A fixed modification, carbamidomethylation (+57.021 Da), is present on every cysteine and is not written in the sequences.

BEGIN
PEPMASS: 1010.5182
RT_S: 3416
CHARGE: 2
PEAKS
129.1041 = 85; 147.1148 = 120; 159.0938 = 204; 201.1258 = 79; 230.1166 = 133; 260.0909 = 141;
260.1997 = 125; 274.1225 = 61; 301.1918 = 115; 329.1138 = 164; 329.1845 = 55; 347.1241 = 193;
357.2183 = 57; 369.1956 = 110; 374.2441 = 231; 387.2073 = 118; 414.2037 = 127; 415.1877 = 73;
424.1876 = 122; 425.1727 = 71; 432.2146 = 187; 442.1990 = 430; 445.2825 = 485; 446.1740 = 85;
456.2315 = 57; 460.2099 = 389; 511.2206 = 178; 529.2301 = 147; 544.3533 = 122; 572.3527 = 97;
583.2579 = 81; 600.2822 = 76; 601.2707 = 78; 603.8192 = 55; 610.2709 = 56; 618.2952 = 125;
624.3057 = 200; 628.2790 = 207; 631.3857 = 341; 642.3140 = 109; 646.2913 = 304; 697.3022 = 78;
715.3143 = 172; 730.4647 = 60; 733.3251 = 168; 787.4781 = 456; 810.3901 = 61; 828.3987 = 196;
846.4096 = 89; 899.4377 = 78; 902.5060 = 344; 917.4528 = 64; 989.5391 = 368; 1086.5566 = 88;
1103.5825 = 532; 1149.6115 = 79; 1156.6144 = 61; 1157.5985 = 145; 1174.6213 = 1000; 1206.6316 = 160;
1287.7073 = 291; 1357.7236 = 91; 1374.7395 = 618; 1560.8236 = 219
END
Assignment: SGDSLWSIANSN[+0.9840]GVSVANLK (0.99)
Molecular formula: C86H138N24O32
Intensity explained: 80%
Backbone bonds with an ion: 16 of 19
Source protein: Peptidoglycan hydrolase (RAK27_15350, A0AAW9KA68)
Protein's organism: Carnobacterium maltaromaticum
Identified fragments: 129.1041 -> y1-H2O | 147.1148 -> y1 | 159.0938 -> imm. W | 201.1258 -> internal SL | 260.0909 -> b3 | 260.1997 -> y2 | 274.1225 -> internal WS | 329.1138 -> b4-H2O | 347.1241 -> b4 | 357.2183 -> y3-NH3 | 369.1956 -> internal SLW-H2O | 374.2441 -> y3 | 387.2073 -> internal SLW | 432.2146 -> a5 | 442.1990 -> b5-H2O | 445.2825 -> y4 | 460.2099 -> b5 | 544.3533 -> y5 | 618.2952 -> a6 | 628.2790 -> b6-H2O | 631.3857 -> y6 | 646.2913 -> b6 | 715.3143 -> b7-H2O | 733.3251 -> b7 | 787.4781 -> y8 | 828.3987 -> b8-H2O | 846.4096 -> b8 | 899.4377 -> b9-H2O | 902.5060 -> y9 | 917.4528 -> b9 | 989.5391 -> y10 | 1086.5566 -> y11-NH3 | 1103.5825 -> y11 | 1156.6144 -> y12-H2O | 1157.5985 -> y12-NH3 | 1174.6213 -> y12 | 1287.7073 -> y13 | 1357.7236 -> y14-NH3 | 1374.7395 -> y14 | 1560.8236 -> y15

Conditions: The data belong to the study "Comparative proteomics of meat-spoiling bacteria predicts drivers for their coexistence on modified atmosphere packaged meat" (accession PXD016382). Conditions of this sample: material: bacterial cells; medium: meat simulation medium; time: exponential growth phase. Protein digestion was performed with trypsin. Run on Q Exactive HF-X, fragmented with HCD.